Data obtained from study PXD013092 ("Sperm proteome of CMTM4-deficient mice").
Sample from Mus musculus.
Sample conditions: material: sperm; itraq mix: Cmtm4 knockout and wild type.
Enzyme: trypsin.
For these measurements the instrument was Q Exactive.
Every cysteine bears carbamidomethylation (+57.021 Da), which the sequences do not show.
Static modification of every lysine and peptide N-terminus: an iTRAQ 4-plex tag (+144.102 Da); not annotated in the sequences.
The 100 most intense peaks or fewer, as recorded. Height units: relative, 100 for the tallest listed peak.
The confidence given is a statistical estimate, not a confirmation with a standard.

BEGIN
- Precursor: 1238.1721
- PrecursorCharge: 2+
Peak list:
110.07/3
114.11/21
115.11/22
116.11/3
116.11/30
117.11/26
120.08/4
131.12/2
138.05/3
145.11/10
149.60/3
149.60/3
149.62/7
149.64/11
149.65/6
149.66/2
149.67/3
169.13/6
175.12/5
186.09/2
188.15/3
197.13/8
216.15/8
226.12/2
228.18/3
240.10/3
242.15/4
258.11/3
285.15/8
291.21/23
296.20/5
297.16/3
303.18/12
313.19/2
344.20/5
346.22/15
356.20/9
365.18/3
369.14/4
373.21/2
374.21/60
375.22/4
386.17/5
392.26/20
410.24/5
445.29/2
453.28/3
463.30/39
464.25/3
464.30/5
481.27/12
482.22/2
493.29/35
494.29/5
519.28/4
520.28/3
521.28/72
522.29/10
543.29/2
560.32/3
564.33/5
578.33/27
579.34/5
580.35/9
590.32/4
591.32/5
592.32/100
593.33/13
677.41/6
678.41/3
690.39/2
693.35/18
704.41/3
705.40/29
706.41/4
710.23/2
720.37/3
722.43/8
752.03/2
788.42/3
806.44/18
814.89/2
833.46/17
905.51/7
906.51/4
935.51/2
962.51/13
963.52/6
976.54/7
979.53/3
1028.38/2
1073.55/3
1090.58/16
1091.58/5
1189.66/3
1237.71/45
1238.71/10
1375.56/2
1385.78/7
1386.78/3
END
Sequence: ASAFALQEQPVVNAVIDDATK
Confidence in the match: secure
Modified residues: only the fixed ones
Theoretical neutral mass: 2474.3260 Da
Error: +1.5 ppm
Matched intensity: 79%
Organism: Mus musculus
Neutral mass: 2474.330 Da
Order not shown by the fragments: Q9-V11, V12-N13
Assignments:
reporter	114.11
reporter	115.11
reporter	116.11
reporter	116.11
reporter	117.11
immonium F	120.08
tag ion	145.11
int PV-CO	169.13
int NA	186.09
a1	188.15
int PV	197.13
b1	216.15
int QP	226.12
int QE-H2O	240.10
int LQ	242.15
int QE	258.11
int VNA	285.15
y1	291.21
int PVV	296.20
b2	303.18
int ALQ	313.19
a3	346.22
b3-H2O	356.20
b3	374.21
b3 isotope	375.22
int QEQ	386.17
y2	392.26
int PVVN	410.24
y3-H2O	445.29
y3	463.30
y3 isotope	464.30
int PVVNA	481.27
a4	493.29
a4 isotope	494.29
b4	521.28
b4 isotope	522.29
y4-H2O	560.32
a5	564.33
y4	578.33
y4 isotope	579.34
int PVVNAV	580.35
b5	592.32
b5 isotope	593.33
a6	677.41
a6 isotope	678.41
y5	693.35
b6	705.40
b6 isotope	706.41
y6-H2O	788.42
y6	806.44
b7	833.46
y7	905.51
y7 isotope	906.51
b8	962.51
b8 isotope	963.52
y8	976.54
b9-NH3	1073.55
y10	1189.66